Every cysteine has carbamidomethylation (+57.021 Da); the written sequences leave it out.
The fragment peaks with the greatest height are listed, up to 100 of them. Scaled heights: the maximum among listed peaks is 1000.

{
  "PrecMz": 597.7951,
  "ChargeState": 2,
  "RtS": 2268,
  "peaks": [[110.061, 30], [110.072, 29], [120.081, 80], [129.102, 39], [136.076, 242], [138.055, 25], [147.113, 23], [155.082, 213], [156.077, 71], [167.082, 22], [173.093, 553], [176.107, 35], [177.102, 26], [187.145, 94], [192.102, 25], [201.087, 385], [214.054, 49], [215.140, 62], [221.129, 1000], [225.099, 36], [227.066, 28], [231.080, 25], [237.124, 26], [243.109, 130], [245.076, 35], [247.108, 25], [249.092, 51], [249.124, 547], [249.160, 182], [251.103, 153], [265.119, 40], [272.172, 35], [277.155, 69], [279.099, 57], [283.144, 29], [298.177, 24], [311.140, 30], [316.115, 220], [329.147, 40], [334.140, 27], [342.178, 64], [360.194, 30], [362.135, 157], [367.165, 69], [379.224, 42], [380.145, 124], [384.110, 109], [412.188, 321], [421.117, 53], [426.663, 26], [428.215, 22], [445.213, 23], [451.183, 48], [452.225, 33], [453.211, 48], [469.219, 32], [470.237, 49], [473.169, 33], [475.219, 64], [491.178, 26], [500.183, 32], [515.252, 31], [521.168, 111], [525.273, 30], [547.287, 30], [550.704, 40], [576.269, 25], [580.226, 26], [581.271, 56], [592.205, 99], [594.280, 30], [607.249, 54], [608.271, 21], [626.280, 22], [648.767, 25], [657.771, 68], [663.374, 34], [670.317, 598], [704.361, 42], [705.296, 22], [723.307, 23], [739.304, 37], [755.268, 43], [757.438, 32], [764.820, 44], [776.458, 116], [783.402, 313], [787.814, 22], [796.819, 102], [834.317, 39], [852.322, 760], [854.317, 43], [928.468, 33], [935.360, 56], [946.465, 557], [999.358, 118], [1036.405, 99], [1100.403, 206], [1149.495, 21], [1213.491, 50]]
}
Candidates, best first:
1) TFYIAEQVSH: high, 99%
PTMs: none
Chemical formula: C55H79N13O17
Bond coverage: 7 of 9
Neutral mass: 1193.576 Da
Order not fixed by the main ion series: T1-F2, A5-E6
Ion assignments: {"110.072": "imm H", "120.081": "imm F", "136.076": "imm Y", "156.077": "y1", "173.093": "int(AE-CO)", "201.087": "int(AE)", "221.129": "a2", "225.099": "y2-H2O", "243.109": "y2", "249.124": "b2", "249.160": "int(YI-CO)", "277.155": "int(YI)", "283.144": "int(FY-CO)", "311.140": "int(FY)", "329.147": "int(AEQ)", "342.178": "y3", "412.188": "b3", "428.215": "int(AEQV)", "452.225": "y4-H2O", "453.211": "y4-NH3", "470.237": "y4", "525.273": "b4", "581.271": "y5-H2O", "670.317": "y6", "783.402": "y7", "946.465": "y8"}

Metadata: Sample species: Homo sapiens. Spectra were acquired by HCD fragmentation.